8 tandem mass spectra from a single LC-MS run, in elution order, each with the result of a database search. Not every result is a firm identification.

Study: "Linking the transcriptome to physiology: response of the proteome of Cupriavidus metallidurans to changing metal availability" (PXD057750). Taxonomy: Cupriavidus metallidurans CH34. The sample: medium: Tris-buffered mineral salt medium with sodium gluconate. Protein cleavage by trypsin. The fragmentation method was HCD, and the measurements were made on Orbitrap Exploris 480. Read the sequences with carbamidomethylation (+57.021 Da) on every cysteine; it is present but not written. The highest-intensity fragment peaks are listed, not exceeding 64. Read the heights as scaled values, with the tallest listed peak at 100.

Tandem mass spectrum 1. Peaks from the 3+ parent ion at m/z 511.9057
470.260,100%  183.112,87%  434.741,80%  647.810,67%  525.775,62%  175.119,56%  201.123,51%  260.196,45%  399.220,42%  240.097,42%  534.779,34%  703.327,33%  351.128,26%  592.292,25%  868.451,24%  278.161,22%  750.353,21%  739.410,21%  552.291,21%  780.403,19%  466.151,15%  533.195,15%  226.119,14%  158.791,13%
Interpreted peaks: none
ID: no peptide assigned

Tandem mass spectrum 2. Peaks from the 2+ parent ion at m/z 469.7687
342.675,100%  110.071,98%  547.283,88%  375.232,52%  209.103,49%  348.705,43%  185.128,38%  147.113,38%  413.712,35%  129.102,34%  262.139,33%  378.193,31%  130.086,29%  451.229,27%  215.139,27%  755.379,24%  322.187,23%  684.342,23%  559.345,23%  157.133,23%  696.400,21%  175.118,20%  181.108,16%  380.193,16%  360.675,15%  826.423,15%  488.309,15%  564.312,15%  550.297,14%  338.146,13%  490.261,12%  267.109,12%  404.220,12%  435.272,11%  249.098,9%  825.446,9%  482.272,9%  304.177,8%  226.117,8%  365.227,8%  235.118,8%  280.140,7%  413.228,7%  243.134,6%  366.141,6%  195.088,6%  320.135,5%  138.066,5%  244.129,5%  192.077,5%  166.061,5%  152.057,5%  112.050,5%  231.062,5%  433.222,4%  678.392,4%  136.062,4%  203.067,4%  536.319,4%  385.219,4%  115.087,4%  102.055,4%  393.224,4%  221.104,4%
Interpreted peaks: 147.11 y1; 262.14 y2; 825.45 y7; 413.23 y7++; 185.13 b2; 322.19 b3; 435.27 b4; 129.10 y1-H2O; 130.09 y1-NH3; 244.13 y2-H2O; 404.22 y7-H2O++; 304.18 b3-H2O; 157.13 a2; 102.06 immonium E; 110.07 immonium H
ID: IAHLIEDK
Match probability: 0.85
Calculated mass: 937.5233 Da; Bond coverage: 6 of 7; Organism: Cupriavidus metallidurans

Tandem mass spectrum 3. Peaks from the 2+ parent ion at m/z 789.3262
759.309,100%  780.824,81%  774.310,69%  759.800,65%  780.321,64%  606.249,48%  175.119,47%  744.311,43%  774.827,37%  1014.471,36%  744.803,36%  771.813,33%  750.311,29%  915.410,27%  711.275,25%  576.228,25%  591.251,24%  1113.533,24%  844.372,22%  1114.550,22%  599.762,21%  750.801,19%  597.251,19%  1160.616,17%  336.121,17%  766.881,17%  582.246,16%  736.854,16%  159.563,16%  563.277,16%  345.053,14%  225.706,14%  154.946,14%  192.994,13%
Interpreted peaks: none
ID: unknown

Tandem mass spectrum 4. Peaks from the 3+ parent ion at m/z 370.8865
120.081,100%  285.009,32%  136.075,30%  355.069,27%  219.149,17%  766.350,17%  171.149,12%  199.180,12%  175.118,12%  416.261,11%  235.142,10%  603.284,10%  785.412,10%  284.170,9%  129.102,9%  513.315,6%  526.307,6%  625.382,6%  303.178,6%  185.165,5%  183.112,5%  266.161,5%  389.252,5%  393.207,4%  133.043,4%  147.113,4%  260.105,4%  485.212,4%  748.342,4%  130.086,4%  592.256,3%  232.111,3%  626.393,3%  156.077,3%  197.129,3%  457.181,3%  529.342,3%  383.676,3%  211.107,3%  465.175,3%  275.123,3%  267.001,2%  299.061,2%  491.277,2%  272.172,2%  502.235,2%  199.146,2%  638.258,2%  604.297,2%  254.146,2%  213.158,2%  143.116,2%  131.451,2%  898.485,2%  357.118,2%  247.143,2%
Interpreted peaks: 175.12 y1; 389.25 y3; 526.31 y4; 625.38 y5; 785.41 y6; 393.21 y6++; 199.18 a2; 133.04 immonium C(cam)
ID: LLVCVHTIR
Match probability: 0.85
Calculated mass: 1109.6379 Da; Bond coverage: 5 of 8; Organism: Cupriavidus metallidurans

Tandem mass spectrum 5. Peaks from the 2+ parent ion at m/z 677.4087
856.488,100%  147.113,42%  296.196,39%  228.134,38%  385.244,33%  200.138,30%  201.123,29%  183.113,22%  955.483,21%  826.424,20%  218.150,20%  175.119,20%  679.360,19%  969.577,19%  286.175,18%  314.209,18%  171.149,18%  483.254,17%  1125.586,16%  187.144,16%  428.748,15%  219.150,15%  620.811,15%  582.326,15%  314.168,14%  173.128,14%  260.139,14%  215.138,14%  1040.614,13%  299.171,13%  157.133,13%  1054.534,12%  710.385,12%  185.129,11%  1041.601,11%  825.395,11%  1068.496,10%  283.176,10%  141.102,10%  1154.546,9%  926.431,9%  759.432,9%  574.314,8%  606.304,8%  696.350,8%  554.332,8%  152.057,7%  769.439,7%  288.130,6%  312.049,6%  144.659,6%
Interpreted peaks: none
ID: no reliable match

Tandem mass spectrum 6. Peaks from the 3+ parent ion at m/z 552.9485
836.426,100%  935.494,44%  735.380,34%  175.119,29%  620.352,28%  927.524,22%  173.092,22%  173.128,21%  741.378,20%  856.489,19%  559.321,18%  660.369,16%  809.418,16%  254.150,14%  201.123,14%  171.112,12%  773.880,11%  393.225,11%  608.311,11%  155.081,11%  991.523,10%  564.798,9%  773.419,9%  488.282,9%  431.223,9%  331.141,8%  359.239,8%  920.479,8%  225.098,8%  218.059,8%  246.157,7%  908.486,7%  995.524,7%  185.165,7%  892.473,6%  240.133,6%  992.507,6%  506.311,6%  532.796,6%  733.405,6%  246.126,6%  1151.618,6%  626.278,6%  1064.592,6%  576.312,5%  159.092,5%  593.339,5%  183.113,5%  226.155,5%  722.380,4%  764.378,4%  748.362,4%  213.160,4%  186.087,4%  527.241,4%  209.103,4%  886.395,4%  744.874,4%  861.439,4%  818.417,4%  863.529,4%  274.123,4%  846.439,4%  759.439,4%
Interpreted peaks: none
ID: no confident match

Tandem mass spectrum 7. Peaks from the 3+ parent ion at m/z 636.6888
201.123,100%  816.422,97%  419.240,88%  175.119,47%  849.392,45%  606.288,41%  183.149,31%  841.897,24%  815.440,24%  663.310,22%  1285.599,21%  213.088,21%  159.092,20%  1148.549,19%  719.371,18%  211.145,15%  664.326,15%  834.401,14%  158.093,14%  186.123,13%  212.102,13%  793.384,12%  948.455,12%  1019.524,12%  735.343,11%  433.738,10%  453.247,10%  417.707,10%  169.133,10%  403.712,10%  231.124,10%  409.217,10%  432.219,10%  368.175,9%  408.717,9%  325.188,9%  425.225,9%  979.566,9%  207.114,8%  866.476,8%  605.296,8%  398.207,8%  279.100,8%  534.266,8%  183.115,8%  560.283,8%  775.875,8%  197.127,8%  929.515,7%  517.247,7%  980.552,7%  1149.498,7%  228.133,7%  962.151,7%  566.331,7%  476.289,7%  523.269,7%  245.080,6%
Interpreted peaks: none
ID: none found

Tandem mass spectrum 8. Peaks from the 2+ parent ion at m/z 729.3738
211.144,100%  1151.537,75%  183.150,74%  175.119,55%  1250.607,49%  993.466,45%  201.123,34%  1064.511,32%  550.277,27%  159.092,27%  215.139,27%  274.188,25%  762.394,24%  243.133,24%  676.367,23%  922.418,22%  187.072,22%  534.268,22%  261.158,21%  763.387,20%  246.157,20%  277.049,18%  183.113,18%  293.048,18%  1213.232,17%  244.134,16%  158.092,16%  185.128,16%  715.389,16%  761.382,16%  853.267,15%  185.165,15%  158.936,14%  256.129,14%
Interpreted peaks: none
ID: unidentified